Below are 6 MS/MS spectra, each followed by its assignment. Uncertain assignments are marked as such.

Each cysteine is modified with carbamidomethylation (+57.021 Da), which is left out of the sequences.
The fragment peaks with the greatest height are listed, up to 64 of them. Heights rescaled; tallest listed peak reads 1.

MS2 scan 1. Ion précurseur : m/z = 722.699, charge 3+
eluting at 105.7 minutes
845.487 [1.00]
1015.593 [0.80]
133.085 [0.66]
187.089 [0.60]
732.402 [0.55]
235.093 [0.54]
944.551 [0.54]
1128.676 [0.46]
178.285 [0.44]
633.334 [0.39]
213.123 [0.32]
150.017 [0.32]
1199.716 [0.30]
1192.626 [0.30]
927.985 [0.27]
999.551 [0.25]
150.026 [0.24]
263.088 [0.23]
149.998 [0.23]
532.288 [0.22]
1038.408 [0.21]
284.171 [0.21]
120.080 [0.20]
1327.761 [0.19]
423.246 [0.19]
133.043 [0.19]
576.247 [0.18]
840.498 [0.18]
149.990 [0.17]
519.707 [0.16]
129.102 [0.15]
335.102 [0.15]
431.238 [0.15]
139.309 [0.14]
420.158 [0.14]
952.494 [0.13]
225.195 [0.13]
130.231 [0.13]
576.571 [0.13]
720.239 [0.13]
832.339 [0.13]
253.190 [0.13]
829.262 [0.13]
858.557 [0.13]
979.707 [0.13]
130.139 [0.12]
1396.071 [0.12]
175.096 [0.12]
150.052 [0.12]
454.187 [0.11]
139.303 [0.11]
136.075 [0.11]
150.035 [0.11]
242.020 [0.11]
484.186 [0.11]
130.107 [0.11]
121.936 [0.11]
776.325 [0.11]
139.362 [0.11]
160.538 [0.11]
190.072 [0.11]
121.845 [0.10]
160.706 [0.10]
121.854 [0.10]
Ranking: {"MMCSSLEQALAVLVTTFHK": "99%"}
Modifications: only the fixed ones
Explained intensity: 46%
Order taken from the database: C3-E7, H18-K19
What each peak is:
* 120.080 = imm. F
* 129.102 = y1-H2O
* 133.043 = imm. C(cam)
* 235.093 = a2
* 263.088 = b2
* 284.171 = y2
* 335.102 = int CSS
* 423.246 = y7^2+
* 431.238 = y3
* 532.288 = y4
* 633.334 = y5
* 732.402 = y6
* 845.487 = y7
* 944.551 = y8
* 952.494 = y17^2+
* 1015.593 = y9
* 1038.408 = b9
* 1128.676 = y10
* 1199.716 = y11
* 1327.761 = y12

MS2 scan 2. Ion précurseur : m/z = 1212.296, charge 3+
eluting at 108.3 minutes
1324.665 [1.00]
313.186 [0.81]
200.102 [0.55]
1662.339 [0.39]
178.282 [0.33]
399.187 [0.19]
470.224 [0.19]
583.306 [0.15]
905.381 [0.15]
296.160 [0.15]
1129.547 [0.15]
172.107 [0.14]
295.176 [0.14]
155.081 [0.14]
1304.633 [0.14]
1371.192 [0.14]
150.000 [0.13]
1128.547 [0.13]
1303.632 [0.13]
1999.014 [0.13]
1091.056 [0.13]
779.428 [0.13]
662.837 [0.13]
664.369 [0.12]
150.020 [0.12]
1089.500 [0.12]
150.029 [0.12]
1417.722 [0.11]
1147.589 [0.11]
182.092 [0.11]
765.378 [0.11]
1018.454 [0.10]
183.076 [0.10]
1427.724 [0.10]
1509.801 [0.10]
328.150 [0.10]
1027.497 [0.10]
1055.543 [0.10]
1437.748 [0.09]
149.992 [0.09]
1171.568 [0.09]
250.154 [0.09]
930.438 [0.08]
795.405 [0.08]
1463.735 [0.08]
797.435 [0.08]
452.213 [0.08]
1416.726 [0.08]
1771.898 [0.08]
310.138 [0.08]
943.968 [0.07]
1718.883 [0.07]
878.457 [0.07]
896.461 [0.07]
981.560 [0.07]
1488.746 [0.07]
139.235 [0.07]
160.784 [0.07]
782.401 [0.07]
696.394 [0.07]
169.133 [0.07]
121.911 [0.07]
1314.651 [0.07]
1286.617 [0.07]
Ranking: {"QALPTEAAILTLAPHSSYFDAIPVTMTMSSIVMK": "90%"}
Modifications: none
Explained intensity: 54%
Order taken from the database: Q1-A2, P4-A8, I9-A13, P14-A21, P23-V24, S29-K34
What each peak is:
* 172.107 = a2
* 182.092 = b2-H2O
* 183.076 = b2-NH3
* 200.102 = b2
* 295.176 = b3-H2O
* 296.160 = b3-NH3
* 310.138 = int PTE-H2O
* 313.186 = b3
* 328.150 = int PTE
* 399.187 = int PTEA
* 470.224 = int PTEAA
* 583.306 = int PTEAAI
* 662.837 = y12^2+
* 664.369 = y6
* 765.378 = b8-NH3
* 782.401 = b8
* 795.405 = y7
* 878.457 = b9-NH3
* 896.461 = y8
* 1027.497 = y9
* 1128.547 = y10
* 1129.547 = y10 isotope
* 1147.589 = b22-NH3^2+
* 1171.568 = y21^2+
* 1324.665 = y12
* 1437.748 = y13

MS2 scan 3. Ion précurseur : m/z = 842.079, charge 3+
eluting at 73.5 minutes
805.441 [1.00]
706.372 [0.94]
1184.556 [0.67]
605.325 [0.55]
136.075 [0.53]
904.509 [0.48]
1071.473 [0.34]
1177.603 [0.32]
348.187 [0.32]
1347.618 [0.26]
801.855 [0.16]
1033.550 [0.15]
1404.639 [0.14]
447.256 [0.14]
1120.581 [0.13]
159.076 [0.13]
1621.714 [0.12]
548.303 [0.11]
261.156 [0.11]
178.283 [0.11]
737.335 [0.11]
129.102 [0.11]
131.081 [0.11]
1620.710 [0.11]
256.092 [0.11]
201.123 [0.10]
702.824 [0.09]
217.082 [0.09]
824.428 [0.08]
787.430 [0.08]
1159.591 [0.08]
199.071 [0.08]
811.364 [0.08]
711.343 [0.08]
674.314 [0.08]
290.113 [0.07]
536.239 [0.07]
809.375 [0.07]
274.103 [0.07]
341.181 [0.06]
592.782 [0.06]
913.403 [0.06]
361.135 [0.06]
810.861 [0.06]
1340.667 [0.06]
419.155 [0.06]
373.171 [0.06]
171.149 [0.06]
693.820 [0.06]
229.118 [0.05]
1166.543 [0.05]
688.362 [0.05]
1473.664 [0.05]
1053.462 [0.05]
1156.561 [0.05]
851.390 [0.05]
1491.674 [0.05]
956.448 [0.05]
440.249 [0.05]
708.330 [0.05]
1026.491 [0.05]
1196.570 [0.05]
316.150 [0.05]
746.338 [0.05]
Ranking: {"SASDPIHTFDLYGSEVVTGTVSNK": "98%"}
Modifications: none
Explained intensity: 93%
Order taken from the database: S1-A2, S3-D4, P5-H7, N23-K24
What each peak is:
* 129.102 = y1-H2O
* 131.081 = y2^2+
* 136.075 = imm. Y
* 159.076 = b2
* 199.071 = int SE-H2O
* 201.123 = int VT
* 217.082 = int SE
* 229.118 = int DL
* 256.092 = int ASD-H2O
* 261.156 = y2
* 274.103 = int ASD
* 316.150 = int SEV
* 348.187 = y3
* 361.135 = b4
* 373.171 = int GSEV
* 447.256 = y4
* 536.239 = b10^2+
* 548.303 = y5
* 592.782 = b11^2+
* 605.325 = y6
* 674.314 = b12^2+
* 688.362 = y7-H2O
* 693.820 = b13-H2O^2+
* 702.824 = b13^2+
* 706.372 = y7
* 708.330 = b7
* 711.343 = int PIHTFD
* 737.335 = b14-H2O^2+
* 746.338 = b14^2+
* 787.430 = y8-H2O
* 801.855 = b15-H2O^2+
* 805.441 = y8
* 809.375 = b8
* 810.861 = b15^2+
* 811.364 = b15^2+ isotope
* 851.390 = b16-H2O^2+
* 904.509 = y9
* 956.448 = b9
* 1033.550 = y10
* 1053.462 = b10-H2O
* 1071.473 = b10
* 1120.581 = y11
* 1156.561 = a11
* 1159.591 = y12-H2O
* 1166.543 = b11-H2O
* 1177.603 = y12
* 1184.556 = b11
* 1340.667 = y13
* 1347.618 = b12
* 1404.639 = b13
* 1473.664 = b14-H2O
* 1491.674 = b14
* 1620.710 = b15
* 1621.714 = b15 isotope

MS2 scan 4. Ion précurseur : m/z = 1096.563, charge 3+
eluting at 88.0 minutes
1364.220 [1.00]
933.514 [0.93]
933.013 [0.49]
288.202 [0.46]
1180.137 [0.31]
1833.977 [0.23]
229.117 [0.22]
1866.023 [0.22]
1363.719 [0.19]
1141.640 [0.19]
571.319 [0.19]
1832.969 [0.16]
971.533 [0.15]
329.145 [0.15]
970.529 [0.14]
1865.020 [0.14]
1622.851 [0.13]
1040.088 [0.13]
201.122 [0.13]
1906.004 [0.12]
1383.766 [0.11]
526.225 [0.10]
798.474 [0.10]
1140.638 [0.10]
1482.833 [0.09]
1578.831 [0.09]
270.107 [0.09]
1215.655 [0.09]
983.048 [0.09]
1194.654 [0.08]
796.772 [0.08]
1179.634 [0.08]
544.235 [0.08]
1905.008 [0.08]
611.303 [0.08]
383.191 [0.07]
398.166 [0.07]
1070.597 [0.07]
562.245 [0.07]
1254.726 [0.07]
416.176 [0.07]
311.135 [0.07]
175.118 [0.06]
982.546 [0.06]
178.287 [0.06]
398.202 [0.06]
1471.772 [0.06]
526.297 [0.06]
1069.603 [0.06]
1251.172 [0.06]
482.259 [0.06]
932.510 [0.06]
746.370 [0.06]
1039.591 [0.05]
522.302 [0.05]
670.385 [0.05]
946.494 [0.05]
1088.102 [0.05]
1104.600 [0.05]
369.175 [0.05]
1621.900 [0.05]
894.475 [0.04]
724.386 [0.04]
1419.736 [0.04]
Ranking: {"SGTTSQPEAAPTQAKPLPMEQFQVIQSFLR": "60%"}
What each peak is:
* 175.118 = y1
* 288.202 = y2
* 329.145 = b4-H2O
* 416.176 = b5-H2O
* 522.302 = y4
* 544.235 = b6-H2O
* 562.245 = b6
* 1179.634 = y20^2+
* 1363.719 = y24^2+
* 1832.969 = y15
* 1833.977 = y15 isotope

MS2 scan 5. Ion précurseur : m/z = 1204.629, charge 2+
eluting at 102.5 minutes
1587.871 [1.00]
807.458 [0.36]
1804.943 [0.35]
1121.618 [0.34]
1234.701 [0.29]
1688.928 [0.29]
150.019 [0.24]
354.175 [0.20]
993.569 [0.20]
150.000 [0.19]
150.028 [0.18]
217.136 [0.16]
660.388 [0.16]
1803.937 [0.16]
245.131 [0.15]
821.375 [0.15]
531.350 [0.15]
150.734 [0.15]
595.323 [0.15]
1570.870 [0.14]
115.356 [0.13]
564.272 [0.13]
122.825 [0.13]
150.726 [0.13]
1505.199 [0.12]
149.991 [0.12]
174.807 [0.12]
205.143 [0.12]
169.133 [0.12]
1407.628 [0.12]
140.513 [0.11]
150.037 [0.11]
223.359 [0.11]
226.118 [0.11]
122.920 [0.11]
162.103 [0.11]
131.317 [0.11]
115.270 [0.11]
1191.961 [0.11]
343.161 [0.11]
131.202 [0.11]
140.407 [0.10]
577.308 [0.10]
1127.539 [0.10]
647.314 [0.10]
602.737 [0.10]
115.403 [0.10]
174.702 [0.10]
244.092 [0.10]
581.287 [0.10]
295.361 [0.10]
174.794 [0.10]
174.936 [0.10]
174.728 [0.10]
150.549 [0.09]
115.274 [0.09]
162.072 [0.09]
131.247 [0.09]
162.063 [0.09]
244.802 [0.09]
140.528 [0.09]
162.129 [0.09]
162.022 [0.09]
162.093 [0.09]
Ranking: {"LMSSSVDTPQQLQSVFESLIAK": "90%"}
Modifications: none
Explained intensity: 39%
Order taken from the database: L1-M2, S3-V6, P9-Q11, S14-V15, S18-K22
What each peak is:
* 217.136 = a2
* 245.131 = b2
* 354.175 = int PQQ
* 531.350 = y5
* 595.323 = int PQQLQ
* 660.388 = y6
* 807.458 = y7
* 821.375 = b8
* 993.569 = y9
* 1121.618 = y10
* 1234.701 = y11
* 1587.871 = y14
* 1688.928 = y15
* 1803.937 = y16

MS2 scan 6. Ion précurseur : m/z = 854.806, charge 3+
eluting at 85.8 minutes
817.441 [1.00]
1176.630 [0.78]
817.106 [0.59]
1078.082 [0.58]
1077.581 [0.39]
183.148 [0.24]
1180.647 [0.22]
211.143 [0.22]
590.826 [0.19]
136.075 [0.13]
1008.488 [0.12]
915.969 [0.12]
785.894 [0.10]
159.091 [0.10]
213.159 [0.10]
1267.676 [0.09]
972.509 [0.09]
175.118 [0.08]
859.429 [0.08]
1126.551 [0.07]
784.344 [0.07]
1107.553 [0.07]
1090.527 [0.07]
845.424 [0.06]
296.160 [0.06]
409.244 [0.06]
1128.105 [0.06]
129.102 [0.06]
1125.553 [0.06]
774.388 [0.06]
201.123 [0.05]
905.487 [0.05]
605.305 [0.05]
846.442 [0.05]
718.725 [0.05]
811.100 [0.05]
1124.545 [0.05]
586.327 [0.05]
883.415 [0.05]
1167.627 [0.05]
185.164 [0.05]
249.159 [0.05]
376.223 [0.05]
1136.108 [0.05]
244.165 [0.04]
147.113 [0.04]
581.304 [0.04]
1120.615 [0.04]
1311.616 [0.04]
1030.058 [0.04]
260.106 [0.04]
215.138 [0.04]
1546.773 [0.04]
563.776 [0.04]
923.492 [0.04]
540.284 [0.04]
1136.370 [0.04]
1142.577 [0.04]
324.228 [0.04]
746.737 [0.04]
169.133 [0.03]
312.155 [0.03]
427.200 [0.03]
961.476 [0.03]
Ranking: {"LPPTPLLLFPEEEATNGREGLLR": "90%"}
Modifications: none
Explained intensity: 61%
Order taken from the database: P5-L6, P10-L22
What each peak is:
* 175.118 = y1
* 183.148 = a2
* 211.143 = b2
* 296.160 = int PPT
* 324.228 = int PLL
* 409.244 = b4
* 785.894 = y14^2+
* 817.106 = y22^3+
* 817.441 = y22^3+ isotope
* 859.429 = y15^2+
* 915.969 = y16^2+
* 972.509 = y17^2+
* 1077.581 = y19^2+
* 1078.082 = y19^2+ isotope
* 1128.105 = y20^2+
* 1167.627 = y21-H2O^2+
* 1176.630 = y21^2+

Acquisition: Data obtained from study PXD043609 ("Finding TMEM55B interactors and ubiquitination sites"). The sample under study is from Homo sapiens. Sample conditions: strain: U2OS; material: cells; genotype: overexpression of TMEM55B-GFP; extract: GFP immunoprecipitation, gel bands. Cleaved with trypsin. The mass spectrometer used was Orbitrap Fusion Lumos, with HCD as the fragmentation method.